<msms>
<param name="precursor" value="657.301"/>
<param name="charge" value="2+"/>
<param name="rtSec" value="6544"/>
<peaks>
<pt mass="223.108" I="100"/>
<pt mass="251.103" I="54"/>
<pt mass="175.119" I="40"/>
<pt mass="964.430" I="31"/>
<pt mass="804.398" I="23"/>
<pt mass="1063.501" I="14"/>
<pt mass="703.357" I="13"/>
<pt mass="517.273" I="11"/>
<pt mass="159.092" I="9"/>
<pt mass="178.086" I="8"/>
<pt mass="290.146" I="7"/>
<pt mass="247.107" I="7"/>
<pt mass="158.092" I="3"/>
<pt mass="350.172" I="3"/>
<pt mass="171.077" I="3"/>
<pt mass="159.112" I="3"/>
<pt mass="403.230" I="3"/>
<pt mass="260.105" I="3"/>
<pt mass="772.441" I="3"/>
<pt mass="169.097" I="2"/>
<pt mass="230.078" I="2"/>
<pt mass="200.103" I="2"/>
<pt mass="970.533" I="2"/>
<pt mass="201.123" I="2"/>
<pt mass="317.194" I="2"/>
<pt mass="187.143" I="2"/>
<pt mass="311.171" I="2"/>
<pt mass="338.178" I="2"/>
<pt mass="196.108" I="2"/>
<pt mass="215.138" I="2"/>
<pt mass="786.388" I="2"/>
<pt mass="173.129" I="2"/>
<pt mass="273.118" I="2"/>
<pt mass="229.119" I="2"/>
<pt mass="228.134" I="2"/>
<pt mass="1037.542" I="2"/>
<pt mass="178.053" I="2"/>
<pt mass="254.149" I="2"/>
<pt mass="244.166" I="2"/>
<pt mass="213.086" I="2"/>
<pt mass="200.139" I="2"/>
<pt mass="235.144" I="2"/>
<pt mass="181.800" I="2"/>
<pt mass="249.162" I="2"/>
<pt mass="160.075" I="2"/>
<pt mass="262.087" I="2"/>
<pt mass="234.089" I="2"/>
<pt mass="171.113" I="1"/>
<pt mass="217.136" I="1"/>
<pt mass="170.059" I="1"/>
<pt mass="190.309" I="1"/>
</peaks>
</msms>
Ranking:
- SYVC[+57.0215]TWNLDR (99%)
Chemical formula: C57H84N16O18S
Bonds covered: 8 of 9
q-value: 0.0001
Source protein: Cytoplasmic dynein 2 intermediate chain 2 (Dync2i2, Q5U4F6)
Order not fixed by the main ion series: S1-Y2
Fragment annotation: 158.092 = y1-17; 159.092 = immonium W; 175.119 = y1; 200.139 = internal-NL-28; 201.123 = internal-LD-28; 223.108 = a2; 228.134 = internal-NL; 229.119 = internal-LD; 234.089 = internal-C[+57.0215]T-28; 251.103 = b2; 260.105 = internal-VC[+57.0215]; 262.087 = internal-C[+57.0215]T; 273.118 = y2-17; 290.146 = y2; 350.172 = b3; 403.230 = y3; 517.273 = y4; 703.357 = y5; 786.388 = y6-18; 804.398 = y6; 964.430 = y7; 1063.501 = y8

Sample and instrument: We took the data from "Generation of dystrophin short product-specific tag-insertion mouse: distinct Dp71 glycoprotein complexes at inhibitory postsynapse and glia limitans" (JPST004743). Origin (species): Mus musculus. enzyme=trypsin. Instrument: Q Exactive (fragmentation by HCD).